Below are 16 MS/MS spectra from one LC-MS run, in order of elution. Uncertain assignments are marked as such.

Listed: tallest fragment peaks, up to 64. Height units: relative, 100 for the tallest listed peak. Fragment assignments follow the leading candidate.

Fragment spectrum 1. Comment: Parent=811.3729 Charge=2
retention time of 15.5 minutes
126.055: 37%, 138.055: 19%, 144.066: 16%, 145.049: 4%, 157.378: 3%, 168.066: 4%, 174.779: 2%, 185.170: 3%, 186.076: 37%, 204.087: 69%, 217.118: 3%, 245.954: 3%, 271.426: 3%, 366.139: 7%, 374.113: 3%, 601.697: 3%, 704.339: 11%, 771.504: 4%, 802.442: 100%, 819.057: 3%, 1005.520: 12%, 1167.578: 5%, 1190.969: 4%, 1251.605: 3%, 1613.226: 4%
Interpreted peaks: -
Top hit: unassigned

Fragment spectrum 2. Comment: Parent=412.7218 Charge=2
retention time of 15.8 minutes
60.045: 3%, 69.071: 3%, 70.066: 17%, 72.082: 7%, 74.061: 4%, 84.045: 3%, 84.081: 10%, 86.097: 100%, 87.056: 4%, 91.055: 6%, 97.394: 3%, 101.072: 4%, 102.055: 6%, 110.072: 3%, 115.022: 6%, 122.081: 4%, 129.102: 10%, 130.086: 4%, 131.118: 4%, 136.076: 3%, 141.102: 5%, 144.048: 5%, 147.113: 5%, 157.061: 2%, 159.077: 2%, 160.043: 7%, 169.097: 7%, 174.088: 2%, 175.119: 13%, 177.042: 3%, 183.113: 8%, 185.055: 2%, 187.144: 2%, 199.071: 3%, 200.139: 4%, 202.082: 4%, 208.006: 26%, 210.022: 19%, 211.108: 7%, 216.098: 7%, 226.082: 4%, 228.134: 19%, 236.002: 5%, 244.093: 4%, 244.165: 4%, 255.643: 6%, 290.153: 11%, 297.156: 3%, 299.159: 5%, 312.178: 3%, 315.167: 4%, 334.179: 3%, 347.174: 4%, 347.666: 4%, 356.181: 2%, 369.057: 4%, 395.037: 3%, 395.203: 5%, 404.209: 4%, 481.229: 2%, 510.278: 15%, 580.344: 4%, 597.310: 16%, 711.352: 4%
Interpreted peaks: S immonium = 60.045; P immonium = 70.066; T immonium = 74.061; L/I immonium = 86.097; N immonium = 87.056; H immonium = 110.072; int NS-CO = 174.088; y1 = 175.119; a2 = 200.139; int NS = 202.082; b2-NH3 = 211.108; b2 = 228.134; y4²⁺ = 255.643; y5-H2O²⁺ = 290.153; b3-H2O = 297.156; y5²⁺ = 299.159; y2 = 312.178; b3 = 315.167; y6-H2O²⁺ = 347.174; y6-NH3²⁺ = 347.666; y6²⁺ = 356.181; parent-NH3²⁺ = 404.209; y4 = 510.278; y5 = 597.310; y6 = 711.352
Top hit: LNSTPHR
Probability: 65%
Not ruled out: another sequence or form (prob. 35%)

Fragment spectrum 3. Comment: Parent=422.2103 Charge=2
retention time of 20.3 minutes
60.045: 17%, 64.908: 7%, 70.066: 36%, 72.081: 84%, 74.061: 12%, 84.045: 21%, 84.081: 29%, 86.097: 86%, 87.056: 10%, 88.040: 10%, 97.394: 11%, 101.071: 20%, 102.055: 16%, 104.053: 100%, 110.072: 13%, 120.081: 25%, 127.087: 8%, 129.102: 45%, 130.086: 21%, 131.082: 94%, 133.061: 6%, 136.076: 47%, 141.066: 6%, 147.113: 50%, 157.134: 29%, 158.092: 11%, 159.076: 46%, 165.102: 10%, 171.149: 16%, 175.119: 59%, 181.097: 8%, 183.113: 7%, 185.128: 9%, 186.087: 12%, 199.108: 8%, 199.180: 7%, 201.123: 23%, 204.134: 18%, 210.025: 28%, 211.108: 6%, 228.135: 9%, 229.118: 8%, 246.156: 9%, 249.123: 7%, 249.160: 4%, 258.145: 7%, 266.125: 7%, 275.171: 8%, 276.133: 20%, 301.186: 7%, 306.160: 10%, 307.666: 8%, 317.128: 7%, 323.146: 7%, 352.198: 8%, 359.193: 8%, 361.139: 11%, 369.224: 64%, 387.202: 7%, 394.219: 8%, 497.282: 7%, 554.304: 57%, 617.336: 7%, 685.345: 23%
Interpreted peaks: a1 = 60.045; P immonium = 70.066; Q-NH3 immonium = 84.045; Q immonium = 101.071; M immonium = 104.053; a2 = 131.082; b2-H2O = 141.066; y1-NH3 = 158.092; b2 = 159.076; y1 = 175.119; int MGQ = 317.128; y3-NH3 = 352.198; y3 = 369.224; y4 = 497.282; y5 = 554.304; y6 = 685.345
Top hit: SAMGQPPR
Probability: 90%
Not ruled out: none

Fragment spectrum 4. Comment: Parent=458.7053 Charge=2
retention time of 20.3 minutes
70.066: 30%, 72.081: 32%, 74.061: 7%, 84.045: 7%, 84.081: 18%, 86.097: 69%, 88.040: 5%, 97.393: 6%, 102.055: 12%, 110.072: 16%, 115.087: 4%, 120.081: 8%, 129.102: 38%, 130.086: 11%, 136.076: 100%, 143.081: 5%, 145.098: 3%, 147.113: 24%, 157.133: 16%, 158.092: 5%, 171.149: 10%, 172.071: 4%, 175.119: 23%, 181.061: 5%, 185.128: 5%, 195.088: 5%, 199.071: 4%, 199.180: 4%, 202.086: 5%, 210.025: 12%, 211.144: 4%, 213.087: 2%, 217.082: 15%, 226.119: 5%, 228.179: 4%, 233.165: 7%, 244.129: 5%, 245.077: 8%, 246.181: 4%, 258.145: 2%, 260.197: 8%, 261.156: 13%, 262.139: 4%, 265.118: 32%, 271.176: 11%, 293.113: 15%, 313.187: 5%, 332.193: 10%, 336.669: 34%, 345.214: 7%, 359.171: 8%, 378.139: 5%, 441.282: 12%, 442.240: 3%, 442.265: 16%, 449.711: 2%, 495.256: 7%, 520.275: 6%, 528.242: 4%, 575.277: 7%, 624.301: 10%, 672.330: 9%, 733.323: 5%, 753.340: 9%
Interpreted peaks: E-H2O immonium = 84.045; K-NH3 immonium = 84.081; E immonium = 102.055; y1-H2O = 129.102; y1-NH3 = 130.086; Y immonium = 136.076; y1 = 147.113; y2-NH3 = 244.129; y2 = 261.156; a2 = 265.118; b2 = 293.113; y3 = 332.193; y4 = 495.256; y5 = 624.301; y6 = 753.340
Top hit: YEEYANK
Probability: 98%
Not ruled out: none

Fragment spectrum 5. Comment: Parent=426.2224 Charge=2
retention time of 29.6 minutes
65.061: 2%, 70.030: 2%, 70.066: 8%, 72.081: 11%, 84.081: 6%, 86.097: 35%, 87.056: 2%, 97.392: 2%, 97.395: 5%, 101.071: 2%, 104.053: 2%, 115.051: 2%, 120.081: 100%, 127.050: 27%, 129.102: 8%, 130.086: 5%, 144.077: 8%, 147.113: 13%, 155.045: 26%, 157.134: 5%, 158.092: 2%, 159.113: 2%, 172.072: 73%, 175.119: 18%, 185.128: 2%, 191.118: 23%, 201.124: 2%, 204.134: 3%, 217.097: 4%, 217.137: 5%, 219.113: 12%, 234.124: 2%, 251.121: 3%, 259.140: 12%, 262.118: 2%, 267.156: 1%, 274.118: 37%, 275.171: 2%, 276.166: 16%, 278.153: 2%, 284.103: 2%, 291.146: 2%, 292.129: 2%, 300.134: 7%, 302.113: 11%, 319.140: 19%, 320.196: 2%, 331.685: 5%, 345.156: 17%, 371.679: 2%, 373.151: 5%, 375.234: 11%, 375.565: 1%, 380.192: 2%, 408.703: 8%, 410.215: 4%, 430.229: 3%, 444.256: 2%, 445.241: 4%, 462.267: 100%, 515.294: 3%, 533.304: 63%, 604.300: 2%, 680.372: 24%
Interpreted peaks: V immonium = 72.081; N immonium = 87.056; F immonium = 120.081; a2 = 144.077; b2-NH3 = 155.045; y1-NH3 = 158.092; b2 = 172.072; y1 = 175.119; int FA-CO = 191.118; int VT = 201.124; int FA = 219.113; int NF-CO = 234.124; y2-NH3 = 259.140; int NF = 262.118; y5²⁺ = 267.156; y2 = 276.166; a3 = 291.146; b3-NH3 = 302.113; b3 = 319.140; y6-H2O²⁺ = 331.685; b4-NH3 = 373.151; y3 = 375.234; y4-H2O = 444.256; y4-NH3 = 445.241; y4 = 462.267; y5-H2O = 515.294; y5 = 533.304; y6 = 680.372
Top hit: GNFASVTR
Probability: 95%
Not ruled out: none

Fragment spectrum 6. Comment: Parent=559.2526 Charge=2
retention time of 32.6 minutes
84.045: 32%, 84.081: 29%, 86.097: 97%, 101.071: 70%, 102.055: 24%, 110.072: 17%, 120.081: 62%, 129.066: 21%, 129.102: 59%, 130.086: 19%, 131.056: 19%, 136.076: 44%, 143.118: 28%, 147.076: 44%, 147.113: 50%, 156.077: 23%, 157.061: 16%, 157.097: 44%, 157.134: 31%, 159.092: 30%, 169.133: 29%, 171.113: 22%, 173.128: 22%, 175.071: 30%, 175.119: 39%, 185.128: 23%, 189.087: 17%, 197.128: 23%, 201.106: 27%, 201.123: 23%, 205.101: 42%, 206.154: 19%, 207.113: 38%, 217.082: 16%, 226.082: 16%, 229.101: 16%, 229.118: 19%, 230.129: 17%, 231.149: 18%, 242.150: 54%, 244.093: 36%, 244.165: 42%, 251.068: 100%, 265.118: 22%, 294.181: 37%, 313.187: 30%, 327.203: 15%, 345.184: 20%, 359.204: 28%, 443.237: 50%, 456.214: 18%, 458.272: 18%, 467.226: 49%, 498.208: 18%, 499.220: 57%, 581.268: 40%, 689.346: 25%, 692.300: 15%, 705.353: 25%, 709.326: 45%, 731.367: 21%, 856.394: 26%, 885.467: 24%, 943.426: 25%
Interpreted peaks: E-H2O immonium = 84.045; Q immonium = 101.071; E immonium = 102.055; F immonium = 120.081; Y immonium = 136.076; a2 = 147.076; b2-H2O = 157.061; b2 = 175.071; y1 = 175.119; b3-H2O = 244.093; y3 = 467.226; y4 = 581.268; y5-NH3 = 692.300; y5 = 709.326; y6 = 856.394; y7 = 943.426
Top hit: SSSFQNYER
Probability: 90%
Not ruled out: none

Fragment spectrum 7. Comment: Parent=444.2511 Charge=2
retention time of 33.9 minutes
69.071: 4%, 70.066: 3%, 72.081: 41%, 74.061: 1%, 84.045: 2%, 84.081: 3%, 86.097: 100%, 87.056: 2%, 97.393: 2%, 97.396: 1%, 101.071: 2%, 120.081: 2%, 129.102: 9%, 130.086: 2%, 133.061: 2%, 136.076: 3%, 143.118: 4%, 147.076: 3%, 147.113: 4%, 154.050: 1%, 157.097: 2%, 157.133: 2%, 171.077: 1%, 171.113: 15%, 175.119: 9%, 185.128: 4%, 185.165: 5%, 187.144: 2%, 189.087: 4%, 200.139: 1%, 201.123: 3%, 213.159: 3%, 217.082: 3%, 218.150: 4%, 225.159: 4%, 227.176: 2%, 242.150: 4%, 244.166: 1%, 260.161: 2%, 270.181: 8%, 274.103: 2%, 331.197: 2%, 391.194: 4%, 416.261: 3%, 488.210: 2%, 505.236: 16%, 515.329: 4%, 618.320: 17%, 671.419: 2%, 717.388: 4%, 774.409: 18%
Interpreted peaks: V immonium = 72.081; E-H2O immonium = 84.045; L/I immonium = 86.097; N immonium = 87.056; int GV-CO = 129.102; a2 = 143.118; int GV = 157.097; b2 = 171.113; y1 = 175.119; int VL-CO = 185.165; int SE-CO = 189.087; int VL = 213.159; int SE = 217.082; b3 = 270.181; y3 = 391.194; y4-NH3 = 488.210; y4 = 505.236; y5 = 618.320; y6 = 717.388; y7 = 774.409
Top hit: IGVLNSER
Probability: 90%
Not ruled out: none

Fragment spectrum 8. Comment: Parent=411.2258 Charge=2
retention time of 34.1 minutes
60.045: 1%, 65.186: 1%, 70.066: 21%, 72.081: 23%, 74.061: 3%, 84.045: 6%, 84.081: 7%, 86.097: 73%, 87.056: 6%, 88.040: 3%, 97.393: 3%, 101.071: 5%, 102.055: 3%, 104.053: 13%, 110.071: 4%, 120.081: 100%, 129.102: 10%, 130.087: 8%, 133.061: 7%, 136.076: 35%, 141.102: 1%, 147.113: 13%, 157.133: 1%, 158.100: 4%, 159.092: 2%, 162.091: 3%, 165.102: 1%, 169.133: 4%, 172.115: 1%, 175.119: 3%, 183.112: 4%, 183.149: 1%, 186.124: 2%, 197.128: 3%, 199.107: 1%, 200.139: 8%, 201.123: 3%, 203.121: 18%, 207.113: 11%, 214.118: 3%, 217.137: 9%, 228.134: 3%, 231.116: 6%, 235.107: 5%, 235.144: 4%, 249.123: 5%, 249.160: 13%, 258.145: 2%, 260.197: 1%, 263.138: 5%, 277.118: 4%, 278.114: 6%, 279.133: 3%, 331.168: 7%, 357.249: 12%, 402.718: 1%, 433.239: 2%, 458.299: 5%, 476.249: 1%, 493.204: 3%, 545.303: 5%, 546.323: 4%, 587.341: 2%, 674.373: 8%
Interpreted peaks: S immonium = 60.045; P immonium = 70.066; T immonium = 74.061; E-H2O immonium = 84.045; K-NH3 immonium = 84.081; L/I immonium = 86.097; E immonium = 102.055; F immonium = 120.081; y1-H2O = 129.102; y1-NH3 = 130.087; y1 = 147.113; int TP = 199.107; a2 = 207.113; b2 = 235.107; y2 = 260.197; y3 = 357.249; y4 = 458.299; y5 = 587.341; y6 = 674.373
Top hit: FSETPLK
Probability: 90%
Not ruled out: none

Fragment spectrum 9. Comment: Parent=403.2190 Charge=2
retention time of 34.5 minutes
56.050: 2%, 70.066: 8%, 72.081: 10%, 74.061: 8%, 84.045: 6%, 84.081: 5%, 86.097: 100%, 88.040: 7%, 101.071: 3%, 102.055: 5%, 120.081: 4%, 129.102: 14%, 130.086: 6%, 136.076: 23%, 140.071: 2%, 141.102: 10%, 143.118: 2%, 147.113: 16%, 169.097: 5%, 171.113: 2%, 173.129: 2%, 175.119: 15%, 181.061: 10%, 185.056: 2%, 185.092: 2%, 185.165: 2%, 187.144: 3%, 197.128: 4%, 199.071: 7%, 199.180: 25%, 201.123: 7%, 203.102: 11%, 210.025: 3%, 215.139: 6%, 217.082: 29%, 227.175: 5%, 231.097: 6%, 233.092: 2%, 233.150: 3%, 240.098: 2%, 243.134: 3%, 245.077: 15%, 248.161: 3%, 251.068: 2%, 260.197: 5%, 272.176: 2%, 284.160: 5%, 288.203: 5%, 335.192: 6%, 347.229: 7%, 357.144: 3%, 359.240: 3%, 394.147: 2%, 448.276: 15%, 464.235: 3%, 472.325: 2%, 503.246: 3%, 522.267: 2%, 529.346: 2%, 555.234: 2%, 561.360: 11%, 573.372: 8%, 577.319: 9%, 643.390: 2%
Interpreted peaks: T immonium = 74.061; E-H2O immonium = 84.045; K-NH3 immonium = 84.081; L/I immonium = 86.097; a1 = 88.040; E immonium = 102.055; y1-H2O = 129.102; y1-NH3 = 130.086; y1 = 147.113; int LS-CO = 173.129; int IL-CO = 199.180; int LS = 201.123; int EI-CO = 215.139; a2 = 217.082; int IL = 227.175; int EI = 243.134; b2 = 245.077; y2 = 248.161; y5-H2O²⁺ = 272.176; y3 = 335.192; y4 = 448.276; y5 = 561.360
Top hit: DEILSTK
Probability: 80%
Not ruled out: another sequence or form (prob. 20%)

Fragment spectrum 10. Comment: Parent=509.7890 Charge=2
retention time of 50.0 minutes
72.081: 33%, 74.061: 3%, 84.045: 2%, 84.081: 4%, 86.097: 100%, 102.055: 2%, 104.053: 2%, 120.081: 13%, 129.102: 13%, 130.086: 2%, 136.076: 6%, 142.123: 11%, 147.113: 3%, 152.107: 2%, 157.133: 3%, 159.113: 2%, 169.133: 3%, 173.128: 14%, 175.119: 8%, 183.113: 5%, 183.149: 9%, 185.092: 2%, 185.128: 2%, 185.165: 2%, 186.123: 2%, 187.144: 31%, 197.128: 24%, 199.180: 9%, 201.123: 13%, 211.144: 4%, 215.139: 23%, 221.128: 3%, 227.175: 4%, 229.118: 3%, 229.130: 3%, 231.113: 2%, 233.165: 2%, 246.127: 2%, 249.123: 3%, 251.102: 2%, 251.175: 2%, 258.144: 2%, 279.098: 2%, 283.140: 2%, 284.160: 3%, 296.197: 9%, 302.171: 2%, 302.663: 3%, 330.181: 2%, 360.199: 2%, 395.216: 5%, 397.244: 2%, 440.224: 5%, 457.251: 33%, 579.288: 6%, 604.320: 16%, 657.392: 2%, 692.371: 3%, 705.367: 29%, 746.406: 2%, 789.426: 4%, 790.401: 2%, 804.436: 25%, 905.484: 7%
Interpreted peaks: V immonium = 72.081; T immonium = 74.061; Q-NH3 immonium = 84.045; L/I immonium = 86.097; F immonium = 120.081; int TV-CO = 173.128; y1 = 175.119; int TV-H2O = 183.113; a2 = 187.144; b2-H2O = 197.128; int TV = 201.123; b2 = 215.139; int TF-CO = 221.128; y4²⁺ = 229.130; int TF-H2O = 231.113; int TF = 249.123; int PGQ = 283.140; int TVT-H2O = 284.160; b3-H2O = 296.197; int TVT = 302.171; y5²⁺ = 302.663; y3 = 360.199; b4-H2O = 397.244; y4-NH3 = 440.224; y4 = 457.251; y5 = 604.320; y6 = 705.367; y7 = 804.436; y8 = 905.484
Top hit: ITVTFPGQR
Probability: 98%
Not ruled out: none

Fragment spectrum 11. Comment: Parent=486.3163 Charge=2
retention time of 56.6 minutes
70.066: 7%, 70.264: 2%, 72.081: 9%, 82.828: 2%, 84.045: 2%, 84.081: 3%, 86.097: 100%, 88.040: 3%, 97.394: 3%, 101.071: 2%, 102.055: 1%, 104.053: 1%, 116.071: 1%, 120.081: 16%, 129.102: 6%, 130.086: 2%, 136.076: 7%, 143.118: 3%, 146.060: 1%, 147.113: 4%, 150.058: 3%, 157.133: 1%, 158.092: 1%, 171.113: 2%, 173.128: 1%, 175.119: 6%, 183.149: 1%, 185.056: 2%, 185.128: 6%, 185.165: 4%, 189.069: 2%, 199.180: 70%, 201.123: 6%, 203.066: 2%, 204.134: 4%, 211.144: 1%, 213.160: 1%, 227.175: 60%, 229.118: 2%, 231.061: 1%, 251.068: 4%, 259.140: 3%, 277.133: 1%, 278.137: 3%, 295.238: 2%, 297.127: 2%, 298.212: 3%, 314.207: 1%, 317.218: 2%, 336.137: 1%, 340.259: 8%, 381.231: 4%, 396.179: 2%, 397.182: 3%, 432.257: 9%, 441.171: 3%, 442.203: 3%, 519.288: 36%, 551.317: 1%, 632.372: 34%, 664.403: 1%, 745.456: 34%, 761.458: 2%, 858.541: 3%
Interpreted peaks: V immonium = 72.081; L/I immonium = 86.097; y1-NH3 = 158.092; int IS-CO = 173.128; y1 = 175.119; a2 = 199.180; int IS = 201.123; b2 = 227.175; y2-NH3 = 259.140; int IIS = 314.207; b3 = 340.259; y4 = 432.257; y5 = 519.288; y6 = 632.372; y7 = 745.456; y8 = 858.541
Top hit: LLIISGVTR
Probability: 95%
Not ruled out: none

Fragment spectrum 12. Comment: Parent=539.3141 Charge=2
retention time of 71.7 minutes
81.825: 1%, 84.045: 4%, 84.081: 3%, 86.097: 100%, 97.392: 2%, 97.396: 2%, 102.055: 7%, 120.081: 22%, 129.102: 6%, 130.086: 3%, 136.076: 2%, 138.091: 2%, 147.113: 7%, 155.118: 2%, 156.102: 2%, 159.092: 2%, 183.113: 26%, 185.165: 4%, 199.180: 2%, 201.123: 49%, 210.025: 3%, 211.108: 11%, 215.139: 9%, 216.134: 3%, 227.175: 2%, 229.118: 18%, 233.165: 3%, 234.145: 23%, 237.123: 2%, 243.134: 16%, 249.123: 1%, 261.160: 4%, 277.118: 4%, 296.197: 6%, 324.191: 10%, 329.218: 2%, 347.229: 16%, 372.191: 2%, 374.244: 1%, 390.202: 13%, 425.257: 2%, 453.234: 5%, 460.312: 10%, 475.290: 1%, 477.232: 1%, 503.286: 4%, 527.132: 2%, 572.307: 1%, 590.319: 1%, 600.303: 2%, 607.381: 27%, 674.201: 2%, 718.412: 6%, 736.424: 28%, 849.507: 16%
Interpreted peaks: E-H2O immonium = 84.045; K-NH3 immonium = 84.081; L/I immonium = 86.097; a1 = 102.055; F immonium = 120.081; y1-H2O = 129.102; y1-NH3 = 130.086; y1 = 147.113; int LL-CO = 199.180; a2 = 201.123; b2-H2O = 211.108; int IE-CO = 215.139; y2-H2O = 216.134; int LL = 227.175; b2 = 229.118; int FL-CO = 233.165; y2 = 234.145; int IE = 243.134; int EF-CO = 249.123; int FL = 261.160; int EF = 277.118; b3-H2O = 324.191; y3-H2O = 329.218; y3 = 347.229; int IEF-H2O = 372.191; int FLL = 374.244; int IEF = 390.202; y7²⁺ = 425.257; b4-H2O = 453.234; y4 = 460.312; int IEFL = 503.286; b5-H2O = 600.303; y5 = 607.381; y6-H2O = 718.412; y6 = 736.424; y7 = 849.507
Top hit: EVIEFLLSK
Probability: 99%
Not ruled out: none

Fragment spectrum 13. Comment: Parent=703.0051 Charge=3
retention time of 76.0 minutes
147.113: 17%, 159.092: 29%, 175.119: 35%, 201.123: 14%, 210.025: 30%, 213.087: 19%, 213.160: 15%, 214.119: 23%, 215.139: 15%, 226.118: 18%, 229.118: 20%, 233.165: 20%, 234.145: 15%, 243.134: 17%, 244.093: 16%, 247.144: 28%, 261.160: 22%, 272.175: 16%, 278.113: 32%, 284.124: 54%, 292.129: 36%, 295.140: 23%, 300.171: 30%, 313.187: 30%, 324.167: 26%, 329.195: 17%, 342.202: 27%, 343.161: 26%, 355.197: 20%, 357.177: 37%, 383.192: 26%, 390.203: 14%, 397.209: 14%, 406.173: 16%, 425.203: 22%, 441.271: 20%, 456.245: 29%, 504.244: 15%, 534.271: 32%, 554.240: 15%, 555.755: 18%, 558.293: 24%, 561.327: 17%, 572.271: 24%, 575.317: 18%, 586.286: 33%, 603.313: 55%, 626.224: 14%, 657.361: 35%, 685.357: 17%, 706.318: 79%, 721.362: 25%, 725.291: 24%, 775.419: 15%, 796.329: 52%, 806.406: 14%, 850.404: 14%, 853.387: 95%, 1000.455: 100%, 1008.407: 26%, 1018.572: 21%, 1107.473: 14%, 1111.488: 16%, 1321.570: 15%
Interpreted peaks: y1 = 147.113; W immonium = 159.092; y2 = 234.145; a2 = 272.175; b2 = 300.171; y5 = 561.327
Top hit: IWC(+57.02)FGPEGTGPNMVIDVSK
Probability: 40%
Not ruled out: another sequence or form (prob. 60%)

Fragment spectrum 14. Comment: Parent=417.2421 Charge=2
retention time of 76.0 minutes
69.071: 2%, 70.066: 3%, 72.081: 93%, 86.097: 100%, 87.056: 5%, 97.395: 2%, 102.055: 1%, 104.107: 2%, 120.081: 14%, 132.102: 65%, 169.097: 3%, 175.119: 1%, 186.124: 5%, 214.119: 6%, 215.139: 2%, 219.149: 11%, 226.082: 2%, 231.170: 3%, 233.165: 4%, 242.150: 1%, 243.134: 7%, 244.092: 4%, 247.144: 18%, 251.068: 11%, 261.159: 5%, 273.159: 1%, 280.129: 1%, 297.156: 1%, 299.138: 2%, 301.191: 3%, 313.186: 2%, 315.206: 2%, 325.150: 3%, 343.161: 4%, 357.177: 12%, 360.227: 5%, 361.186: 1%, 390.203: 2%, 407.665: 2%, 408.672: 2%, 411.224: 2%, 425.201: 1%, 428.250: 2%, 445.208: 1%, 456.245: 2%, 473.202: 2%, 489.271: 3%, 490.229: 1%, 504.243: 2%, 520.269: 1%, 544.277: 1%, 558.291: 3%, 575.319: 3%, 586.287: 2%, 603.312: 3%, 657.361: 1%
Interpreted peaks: -
Top hit: no peptide assigned

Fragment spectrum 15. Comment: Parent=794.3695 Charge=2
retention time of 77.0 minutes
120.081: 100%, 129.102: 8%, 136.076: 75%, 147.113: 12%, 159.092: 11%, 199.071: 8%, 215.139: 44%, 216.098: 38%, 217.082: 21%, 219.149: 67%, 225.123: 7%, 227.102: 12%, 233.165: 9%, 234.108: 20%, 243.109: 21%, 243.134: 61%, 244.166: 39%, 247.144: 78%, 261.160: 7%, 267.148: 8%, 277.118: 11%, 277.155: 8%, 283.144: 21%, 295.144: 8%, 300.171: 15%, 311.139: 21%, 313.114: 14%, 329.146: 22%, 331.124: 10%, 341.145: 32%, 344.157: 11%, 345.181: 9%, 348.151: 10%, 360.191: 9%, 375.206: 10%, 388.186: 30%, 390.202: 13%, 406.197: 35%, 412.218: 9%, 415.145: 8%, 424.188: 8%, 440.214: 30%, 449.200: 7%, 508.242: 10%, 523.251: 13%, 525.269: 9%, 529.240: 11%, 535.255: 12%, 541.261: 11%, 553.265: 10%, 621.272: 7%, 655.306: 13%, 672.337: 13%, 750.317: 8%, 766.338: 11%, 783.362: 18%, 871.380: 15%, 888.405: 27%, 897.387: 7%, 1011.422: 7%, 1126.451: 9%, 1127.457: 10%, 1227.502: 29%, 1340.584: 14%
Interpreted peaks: F immonium = 120.081; Y immonium = 136.076; a2 = 215.139; y2-H2O = 216.098; y2-NH3 = 217.082; b2-H2O = 225.123; int PE = 227.102; y2 = 234.108; int NQ = 243.109; b2 = 243.134; int FF-CO = 267.148; int LY = 277.155; int YF-CO = 283.144; int FF = 295.144; int YF = 311.139; y3-NH3 = 331.124; int PEN = 341.145; int TNQ = 344.157; y3 = 348.151; b3-H2O = 388.186; b3 = 406.197; int PENV = 440.214; y4 = 449.200; a4 = 525.269; b4-H2O = 535.255; int PENVT = 541.261; b4 = 553.265; int PENVTN = 655.306; y8-NH3 = 871.380; y8 = 888.405
Top hit: ELYFFPENVTNQS
Probability: 98%
Not ruled out: none
Likely also present: VFITDNFEDMMPK [z=2] - y1 = 147.113; y2 = 244.166; b2 = 247.144; y3 = 375.206; y5 = 621.272; y6 = 750.317; y7 = 897.387; y8 = 1011.422; y9 = 1126.451; y10 = 1227.502; y11 = 1340.584

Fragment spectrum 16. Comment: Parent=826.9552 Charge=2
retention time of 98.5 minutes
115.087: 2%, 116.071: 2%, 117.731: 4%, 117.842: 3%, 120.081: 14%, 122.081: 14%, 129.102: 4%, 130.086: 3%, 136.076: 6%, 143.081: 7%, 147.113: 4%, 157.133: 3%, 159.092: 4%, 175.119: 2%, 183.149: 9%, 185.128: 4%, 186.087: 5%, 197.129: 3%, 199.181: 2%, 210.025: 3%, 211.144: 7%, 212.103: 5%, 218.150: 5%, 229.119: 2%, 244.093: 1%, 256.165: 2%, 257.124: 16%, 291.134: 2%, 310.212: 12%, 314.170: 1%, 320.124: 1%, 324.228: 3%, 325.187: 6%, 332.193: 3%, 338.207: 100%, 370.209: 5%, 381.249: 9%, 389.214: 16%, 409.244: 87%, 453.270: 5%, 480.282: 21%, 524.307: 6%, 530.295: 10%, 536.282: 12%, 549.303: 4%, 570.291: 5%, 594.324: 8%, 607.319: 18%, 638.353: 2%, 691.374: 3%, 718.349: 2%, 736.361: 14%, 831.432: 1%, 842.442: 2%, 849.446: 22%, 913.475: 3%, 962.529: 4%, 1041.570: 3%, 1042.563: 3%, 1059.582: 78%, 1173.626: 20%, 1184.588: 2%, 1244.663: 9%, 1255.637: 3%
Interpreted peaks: -
Top hit: no reliable match

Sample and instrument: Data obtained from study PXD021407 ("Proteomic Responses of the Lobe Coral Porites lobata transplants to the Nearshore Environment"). Species sampled: Porites lobata. Sample conditions: material: coral fragment; extract: host S9 post-mitochondrial protein fraction, tryptic digest. Protease: trypsin. These are HCD spectra acquired on Q Exactive.